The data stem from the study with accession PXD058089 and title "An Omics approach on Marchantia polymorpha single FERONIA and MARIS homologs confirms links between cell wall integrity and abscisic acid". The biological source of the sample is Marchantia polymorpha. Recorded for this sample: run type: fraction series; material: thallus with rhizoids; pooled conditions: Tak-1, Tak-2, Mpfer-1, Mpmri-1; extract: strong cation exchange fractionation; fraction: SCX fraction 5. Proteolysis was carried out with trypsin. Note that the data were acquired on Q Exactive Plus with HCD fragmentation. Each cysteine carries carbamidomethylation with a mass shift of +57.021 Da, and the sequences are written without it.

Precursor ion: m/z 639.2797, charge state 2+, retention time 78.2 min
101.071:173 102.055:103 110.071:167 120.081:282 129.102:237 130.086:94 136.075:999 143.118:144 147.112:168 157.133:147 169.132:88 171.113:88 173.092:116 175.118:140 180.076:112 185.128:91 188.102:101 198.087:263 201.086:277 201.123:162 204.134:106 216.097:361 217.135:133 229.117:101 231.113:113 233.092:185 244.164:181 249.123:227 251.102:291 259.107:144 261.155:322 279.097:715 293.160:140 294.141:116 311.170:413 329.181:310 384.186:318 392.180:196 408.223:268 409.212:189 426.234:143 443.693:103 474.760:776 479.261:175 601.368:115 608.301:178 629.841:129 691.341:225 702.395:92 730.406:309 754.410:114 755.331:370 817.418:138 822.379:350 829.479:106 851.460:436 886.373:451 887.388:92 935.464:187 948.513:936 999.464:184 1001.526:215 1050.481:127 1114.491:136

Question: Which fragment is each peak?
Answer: y1 +K 147.112, y2 +G 204.134, y3 +G 261.155, y4 +F 408.223, y5 +A 479.261, y6 +E 608.301, y7 +M[+15.9949] 755.331, y8 +M 886.373, y8²⁺ 443.693, y9 +I 999.464, y10 +D 1114.491, b2 +YD 279.097, b3 +I 392.180, y1-H2O 129.102, y1-NH3 130.086, y7-CH4SO 691.341, y8-CH4SO 822.379, y9-CH4SO 935.464, a2 251.102, imm. E 102.055, imm. F 120.081, imm. Y 136.075

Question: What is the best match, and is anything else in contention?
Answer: YDIMM[+15.9949]EAFGGK (0.98)